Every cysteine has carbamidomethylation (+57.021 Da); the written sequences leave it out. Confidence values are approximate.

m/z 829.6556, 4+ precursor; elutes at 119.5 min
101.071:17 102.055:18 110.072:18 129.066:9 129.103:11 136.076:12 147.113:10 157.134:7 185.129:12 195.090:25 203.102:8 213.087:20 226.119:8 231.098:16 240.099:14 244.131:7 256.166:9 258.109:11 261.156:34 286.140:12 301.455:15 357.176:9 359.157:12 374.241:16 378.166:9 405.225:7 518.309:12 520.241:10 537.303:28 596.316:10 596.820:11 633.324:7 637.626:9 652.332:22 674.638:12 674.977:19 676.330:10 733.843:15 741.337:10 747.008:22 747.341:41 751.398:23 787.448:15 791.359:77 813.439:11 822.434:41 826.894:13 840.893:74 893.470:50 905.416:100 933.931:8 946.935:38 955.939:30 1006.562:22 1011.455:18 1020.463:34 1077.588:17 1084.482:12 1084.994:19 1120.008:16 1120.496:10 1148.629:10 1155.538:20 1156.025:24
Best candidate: HGPILGYREPACDDVETEQAALAAVDYINK (0.99)
Modified residues: only the fixed ones | Chemical formula: C144H223N39O49S | Monoisotopic mass: 3314.5878 Da | Precursor mass error: +1.7 ppm | Matched intensity: 85% | Cleavage: one end was not made by the enzyme
Assignments: 101.071 [imm(Q)], 102.055 [imm(E)], 110.072 [imm(H)], 129.103 [y1-H2O], 136.076 [imm(Y)], 147.113 [y1], 157.134 [int AL-CO], 185.129 [int AL], 195.090 [b2], 203.102 [int ET-CO], 213.087 [int ET-H2O], 231.098 [int ET], 240.099 [int EQ-H2O], 244.131 [y2-NH3], 256.166 [int AAL], 258.109 [int EQ], 261.156 [y2], 286.140 [int AVD], 357.176 [int AAVD], 359.157 [int TEQ], 374.241 [y3], 378.166 [int VDY], 405.225 [b4], 518.309 [b5], 537.303 [y4], 596.316 [b11²⁺], 596.820 [b11²⁺ iso1], 637.626 [b17³⁺], 652.332 [y5], 676.330 [b12²⁺], 733.843 [b13²⁺], 747.008 [b20³⁺], 747.341 [b20³⁺ iso1], 751.398 [y6], 791.359 [b14²⁺], 822.434 [y7], 840.893 [b15²⁺], 893.470 [y8], 905.416 [b16²⁺], 946.935 [b17-H2O²⁺], 955.939 [b17²⁺], 1006.562 [y9], 1011.455 [b18-H2O²⁺], 1020.463 [b18²⁺], 1077.588 [y10], 1084.482 [b19²⁺], 1120.008 [b20²⁺], 1148.629 [y11], 1155.538 [b21²⁺]

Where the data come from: Organism: Sus scrofa domesticus. The peptides come from proteins digested with trypsin. Spectra were recorded on Q Exactive HF using HCD fragmentation.